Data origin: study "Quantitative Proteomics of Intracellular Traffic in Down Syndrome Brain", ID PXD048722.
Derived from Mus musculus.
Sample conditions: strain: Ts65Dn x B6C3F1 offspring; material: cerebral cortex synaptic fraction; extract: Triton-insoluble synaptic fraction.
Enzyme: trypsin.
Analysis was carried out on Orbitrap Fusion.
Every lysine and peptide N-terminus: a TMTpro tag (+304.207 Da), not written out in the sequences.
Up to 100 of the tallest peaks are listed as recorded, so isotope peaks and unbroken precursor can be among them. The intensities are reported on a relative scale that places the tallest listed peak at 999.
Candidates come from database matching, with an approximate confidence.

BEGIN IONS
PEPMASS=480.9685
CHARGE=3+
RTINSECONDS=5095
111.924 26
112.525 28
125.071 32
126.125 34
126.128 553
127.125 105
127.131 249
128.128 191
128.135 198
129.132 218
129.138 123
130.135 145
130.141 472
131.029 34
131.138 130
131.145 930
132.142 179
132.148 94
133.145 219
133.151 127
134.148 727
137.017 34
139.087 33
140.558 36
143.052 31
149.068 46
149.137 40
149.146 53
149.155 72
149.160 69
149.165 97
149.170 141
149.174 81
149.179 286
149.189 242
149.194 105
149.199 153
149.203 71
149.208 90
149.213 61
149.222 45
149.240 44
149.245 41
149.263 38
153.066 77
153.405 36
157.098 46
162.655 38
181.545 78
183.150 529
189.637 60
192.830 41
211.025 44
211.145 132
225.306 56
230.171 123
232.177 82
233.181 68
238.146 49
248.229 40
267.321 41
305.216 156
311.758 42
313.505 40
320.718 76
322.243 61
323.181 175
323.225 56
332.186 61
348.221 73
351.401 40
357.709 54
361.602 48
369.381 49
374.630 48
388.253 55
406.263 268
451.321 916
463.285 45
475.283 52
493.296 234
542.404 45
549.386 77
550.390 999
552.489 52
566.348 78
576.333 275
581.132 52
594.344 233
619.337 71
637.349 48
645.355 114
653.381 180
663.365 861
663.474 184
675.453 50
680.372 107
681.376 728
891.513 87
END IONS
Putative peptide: TSTSPIVK
P(correct): 99%
Modifications: only the fixed ones; Chemical formula: C52[13C]14H115N11[15N]4O19; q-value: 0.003; Residues whose order the peaks leave open: none
Ion assignments: 126.125 (tag reporter), 126.128 (tag reporter), 127.125 (tag reporter), 127.131 (tag reporter), 128.128 (tag reporter), 128.135 (tag reporter), 129.132 (tag reporter), 129.138 (tag reporter), 130.135 (tag reporter), 130.141 (tag reporter), 131.138 (tag reporter), 131.145 (tag reporter), 132.142 (tag reporter), 132.148 (tag reporter), 133.145 (tag reporter), 133.151 (tag reporter), 134.148 (tag reporter), 183.150 (int PI-CO), 211.145 (int PI), 305.216 (whole tag), 406.263 (b1+), 451.321 (y1+), 475.283 (b2-H2O+), 493.296 (b2+), 550.390 (y2+), 566.348 (a3+), 576.333 (b3-H2O+), 594.344 (b3+), 653.381 (a4+), 663.365 (b4-H2O+), 663.474 (y3+), 681.376 (b4+), 891.513 (b6+)